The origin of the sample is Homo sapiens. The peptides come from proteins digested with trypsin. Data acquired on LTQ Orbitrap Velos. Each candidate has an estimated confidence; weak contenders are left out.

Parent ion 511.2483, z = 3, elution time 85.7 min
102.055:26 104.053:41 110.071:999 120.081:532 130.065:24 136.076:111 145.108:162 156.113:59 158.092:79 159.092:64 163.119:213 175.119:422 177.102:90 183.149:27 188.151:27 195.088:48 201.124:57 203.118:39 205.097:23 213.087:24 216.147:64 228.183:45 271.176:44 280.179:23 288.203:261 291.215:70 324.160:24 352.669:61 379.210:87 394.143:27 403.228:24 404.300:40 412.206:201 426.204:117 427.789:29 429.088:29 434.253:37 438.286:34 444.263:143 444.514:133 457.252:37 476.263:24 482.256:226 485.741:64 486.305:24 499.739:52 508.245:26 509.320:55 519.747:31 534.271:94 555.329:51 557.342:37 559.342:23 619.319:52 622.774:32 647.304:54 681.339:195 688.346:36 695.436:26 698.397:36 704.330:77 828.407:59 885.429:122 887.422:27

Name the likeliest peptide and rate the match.
1. (itraq4)-AYMHGFFMDIR - 99%

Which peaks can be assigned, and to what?
y1 +R 175.119, y2 +I 288.203, y3 +D 403.228, y4 +M 534.271, y5 +F 681.339, y6 +F 828.407, y7 +G 885.429, b1 +(itraq4)-A 216.147, b2 +Y 379.210, b4 +MH 647.304, b4(2+) 324.160, b5 +G 704.330, b5(2+) 352.669, b6(2+) +F 426.204, b7(2+) +F 499.739, b9(2+) +MD 622.774, y1-NH3 158.092, y2-NH3 271.176, a1 188.151, a3 482.256, a4 619.319, int(GF-CO) 177.102, int(HG) 195.088, int(GF) 205.097, int(FMD) 394.143, imm M 104.053, imm H 110.071, imm F 120.081, imm Y 136.076, whole tag 145.108

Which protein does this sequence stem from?
Nucleolar protein 10 (NOL10, Q9BSC4), residues 397 to 407.